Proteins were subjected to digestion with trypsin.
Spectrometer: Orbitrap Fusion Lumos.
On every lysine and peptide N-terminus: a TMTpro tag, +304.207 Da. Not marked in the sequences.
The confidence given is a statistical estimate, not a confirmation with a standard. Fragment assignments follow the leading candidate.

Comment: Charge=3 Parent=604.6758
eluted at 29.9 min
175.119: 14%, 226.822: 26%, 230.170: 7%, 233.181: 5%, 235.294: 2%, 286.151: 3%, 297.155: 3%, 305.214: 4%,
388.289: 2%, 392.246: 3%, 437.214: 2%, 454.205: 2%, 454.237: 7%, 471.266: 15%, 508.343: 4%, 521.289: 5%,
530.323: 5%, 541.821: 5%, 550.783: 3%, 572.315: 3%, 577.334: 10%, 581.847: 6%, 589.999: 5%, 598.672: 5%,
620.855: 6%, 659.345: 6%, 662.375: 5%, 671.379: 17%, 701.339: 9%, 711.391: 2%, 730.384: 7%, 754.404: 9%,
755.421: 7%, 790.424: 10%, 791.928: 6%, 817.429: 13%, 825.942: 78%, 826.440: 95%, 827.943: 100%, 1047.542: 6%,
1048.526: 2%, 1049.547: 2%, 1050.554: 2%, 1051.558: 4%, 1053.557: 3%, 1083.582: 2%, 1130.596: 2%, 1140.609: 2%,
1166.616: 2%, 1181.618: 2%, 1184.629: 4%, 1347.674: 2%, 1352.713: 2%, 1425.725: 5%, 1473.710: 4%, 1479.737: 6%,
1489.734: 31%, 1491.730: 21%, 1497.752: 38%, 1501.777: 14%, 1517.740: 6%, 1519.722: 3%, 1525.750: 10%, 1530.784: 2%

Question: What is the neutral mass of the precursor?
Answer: 1811.006 Da, calculated as (m/z − 1.00728) × 3.

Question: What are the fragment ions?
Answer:
m/z 175.119: y1 +R
m/z 471.266: y4 +PAQ
m/z 572.315: y5 +T
m/z 659.345: y6 +S
m/z 730.384: y7 +A
m/z 581.847: y8++ +K
m/z 392.246: b1 +S
m/z 521.289: b2 +E
m/z 541.821: b4++ +EK
m/z 577.334: b5++ +A
m/z 620.855: b6++ +S
m/z 671.379: b7++ +T
m/z 755.421: b9++ +PA
m/z 286.151: y2-NH3
m/z 454.237: y4-NH3
m/z 662.375: b7-H2O++
m/z 711.391: b8-NH3++
m/z 598.672: prec-H2O+++
m/z 305.214: whole tag

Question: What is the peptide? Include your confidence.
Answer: SEEKASTPAQR
Reliability: high

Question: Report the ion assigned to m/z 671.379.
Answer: For m/z 671.379, the assignment is b7++: the first 7 residues (SEEKAST), charge 2+.

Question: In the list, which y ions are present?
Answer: y1, y4, y5, y6, y7 and y8.